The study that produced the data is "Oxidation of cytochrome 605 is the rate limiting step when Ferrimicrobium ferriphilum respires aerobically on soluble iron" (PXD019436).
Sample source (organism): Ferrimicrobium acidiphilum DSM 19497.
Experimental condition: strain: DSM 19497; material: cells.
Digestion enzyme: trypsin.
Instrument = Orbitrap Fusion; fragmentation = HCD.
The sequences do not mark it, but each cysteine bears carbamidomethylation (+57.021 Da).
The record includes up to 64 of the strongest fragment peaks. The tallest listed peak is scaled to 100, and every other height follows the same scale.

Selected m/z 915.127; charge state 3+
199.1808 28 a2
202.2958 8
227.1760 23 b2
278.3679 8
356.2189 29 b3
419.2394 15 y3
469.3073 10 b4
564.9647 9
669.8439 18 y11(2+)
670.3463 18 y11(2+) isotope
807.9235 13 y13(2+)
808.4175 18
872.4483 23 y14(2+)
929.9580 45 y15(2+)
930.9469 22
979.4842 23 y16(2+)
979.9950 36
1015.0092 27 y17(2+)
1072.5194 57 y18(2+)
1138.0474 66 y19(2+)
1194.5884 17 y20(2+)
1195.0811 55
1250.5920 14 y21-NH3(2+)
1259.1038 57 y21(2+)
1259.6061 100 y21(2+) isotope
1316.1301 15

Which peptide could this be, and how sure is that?
IIELMDAVDEYIPEPDRPLDRPF
Probability: 0.99

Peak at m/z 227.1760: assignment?
That's b2 at m/z 227.1760, in other words the first 2 residues (II), charge 1+.

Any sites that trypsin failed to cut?
Count: 0.

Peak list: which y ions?
y3, y11, y13, y14, y15, y16, y17, y18, y19, y20 and y21.

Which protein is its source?
Elongation factor Tu (tuf, A0A0D8FWX0), residues 190 to 212.